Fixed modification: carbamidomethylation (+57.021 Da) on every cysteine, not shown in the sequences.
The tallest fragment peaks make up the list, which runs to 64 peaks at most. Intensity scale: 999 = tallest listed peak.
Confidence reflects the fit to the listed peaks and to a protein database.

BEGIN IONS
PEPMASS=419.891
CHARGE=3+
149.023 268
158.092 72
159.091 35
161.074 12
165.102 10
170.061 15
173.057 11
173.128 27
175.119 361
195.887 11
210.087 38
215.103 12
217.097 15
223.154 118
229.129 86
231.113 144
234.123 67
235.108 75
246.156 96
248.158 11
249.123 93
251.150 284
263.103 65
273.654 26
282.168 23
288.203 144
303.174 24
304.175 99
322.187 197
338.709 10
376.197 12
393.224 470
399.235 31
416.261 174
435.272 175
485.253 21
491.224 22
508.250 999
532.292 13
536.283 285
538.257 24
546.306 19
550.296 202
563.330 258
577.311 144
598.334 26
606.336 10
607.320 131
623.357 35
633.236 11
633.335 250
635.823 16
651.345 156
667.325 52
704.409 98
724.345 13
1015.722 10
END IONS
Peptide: HLALDTVDFAR
Estimated probability: 99%
Modifications: none
Chemical formula: C56H88N16O17
Share of listed intensity explained: 64%
Bonds covered: 9 of 10
Source protein: RNA helicase (CELE_Y94H6A.5, Q688Z3)
Species: Caenorhabditis elegans
Precursor neutral mass: 1256.651 Da
Order not shown by the fragments: H1-L2
Peak assignments: 158.09 [y1-NH3], 175.12 [y1], 215.10 [int(VD)], 223.15 [a2], 229.13 [y2-NH3], 235.11 [int(DF-CO)], 246.16 [y2], 251.15 [b2], 263.10 [int(DF)], 304.18 [b3-H2O], 322.19 [b3], 376.20 [y3-NH3], 393.22 [y3], 435.27 [b4], 491.22 [y4-NH3], 508.25 [y4], 532.29 [b5-H2O], 550.30 [b5], 607.32 [y5], 633.34 [b6-H2O], 651.35 [b6]

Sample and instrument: The biological material was derived from Caenorhabditis elegans. The sample: material: whole worm lysate, RNA bait pulldown; time: gravid adult; medium: NGM plates with E. coli HB101. enzyme=trypsin. Which instrument? Q Exactive. The peak lists were processed by MaxQuant, which moves fragments of known charge to their 1+ m/z.